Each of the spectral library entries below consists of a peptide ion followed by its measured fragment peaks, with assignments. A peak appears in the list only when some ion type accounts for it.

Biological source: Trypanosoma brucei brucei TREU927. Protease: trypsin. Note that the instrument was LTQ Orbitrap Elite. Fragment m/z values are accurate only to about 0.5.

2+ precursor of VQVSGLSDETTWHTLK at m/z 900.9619
327.2 8 b3
361.3 10 y3
498.4 20 y4
584.4 15 b6
684.4 27 y5
685.3 11 y5 13C
729.2 12 y13-H2O++
738.1 45 y13++
785.4 19 y6
787.5 100 y14++
851.6 13 y15++
886.4 32 y7
997.7 11 y8-H2O
1015.6 42 y8
1130.6 47 y9
1131.6 11 y9 13C
1199.6 15 y10-H2O
1217.7 96 y10
1218.6 29 y10 13C
1303.7 12 b12
1330.6 15 y11
1387.8 43 y12
1388.8 14 y12 13C
1440.8 31 b13
1441.8 10 b13 13C
1456.7 12 y13-H2O
1474.8 69 y13
1475.9 35 y13 13C
1573.8 45 y14
1574.9 21 y14 13C
1654.8 9 b15
Posterior probability: 99%

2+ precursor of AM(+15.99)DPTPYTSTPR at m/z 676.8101
218.9 13 b2
255.1 13 y2-NH3
272.2 15 y2
334.1 63 b3
373.2 17 y3
460.3 15 y4
510.3 15 y9++
514.2 13 b5-H2O
532.2 42 b5
561.3 93 y5
562.4 28 y5 13C
567.8 41 y10++
641.4 14 y11++
667.6 87 parent-H2O++
792.2 19 b7
821.5 100 y7
822.4 31 y7 13C
1019.5 69 y9
1020.6 33 y9 13C
1134.5 48 y10
1135.6 16 y10 13C
Posterior probability: 99%

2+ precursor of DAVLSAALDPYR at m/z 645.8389
286.1 33 b3
399.2 17 b4
435.2 62 y3
486.3 14 b5
503.3 8 y9++
550.3 100 y4
551.4 10 y4 13C
552.7 6 y10++
557.2 13 b6
610.4 16 b7-H2O
611.3 5 b7-H2O 13C
628.4 47 b7
629.4 19 b7 13C
663.4 51 y5
664.4 8 y5 13C
723.4 16 b8-H2O
734.4 57 y6
735.4 14 y6 13C
741.4 67 b8
742.5 19 b8 13C
805.5 26 y7
856.5 23 b9
892.5 35 y8
893.5 9 y8 13C
1005.5 22 y9
1006.6 5 y9 13C
Posterior probability: 99%

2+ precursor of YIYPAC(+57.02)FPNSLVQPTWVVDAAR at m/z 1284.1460
630.4 6 y6
900.8 9 y16++
915.5 14 b7
916.5 10 b7 13C
980.9 7 y17++
1014.7 100 y9
1015.6 45 y9 13C
1064.8 96 y19++
1125.6 14 y10-NH3
1126.8 9 y10-NH3 13C
1142.7 46 y10
1143.7 18 y10 13C
1146.5 90 y20++
1241.7 24 y11
1242.8 15 y11 13C
1354.8 8 y12
1425.7 25 b12
1426.8 16 b12 13C
1441.9 9 y13
1442.9 9 y13 13C
1553.8 35 b13
1554.7 18 b13 13C
1652.9 78 y15
1654.0 58 y15 13C
1800.0 12 y16
1960.0 8 y17
1961.1 8 y17 13C
Posterior probability: 99%

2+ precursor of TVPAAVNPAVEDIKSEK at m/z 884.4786
700.7 2 y13++
719.5 2 y6
775.8 7 y15-H2O++
784.7 100 y15++
1115.8 11 y10
1116.7 6 y10 13C
1229.7 9 y11
1230.7 5 y11 13C
1567.8 2 y15
Posterior probability: 99%

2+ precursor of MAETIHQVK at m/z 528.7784
175.0 20 a2
203.0 23 b2
332.1 19 b3
356.2 11 y3-H2O
374.3 13 y3
415.2 11 b4-H2O
418.8 45 y7-H2O++
427.9 47 y7++
433.1 12 b4
463.4 40 y8++
493.2 6 y4-H2O
511.2 100 y4
512.4 16 y4 13C
519.9 59 parent-H2O++
624.5 25 y5
625.4 11 y5 13C
683.2 12 b6
684.4 5 b6 13C
725.4 37 y6
726.4 12 y6 13C
811.5 5 b7
836.5 6 y7-H2O
854.5 37 y7
855.5 20 y7 13C
910.4 22 b8
911.5 7 b8 13C
925.6 12 y8
Posterior probability: 99%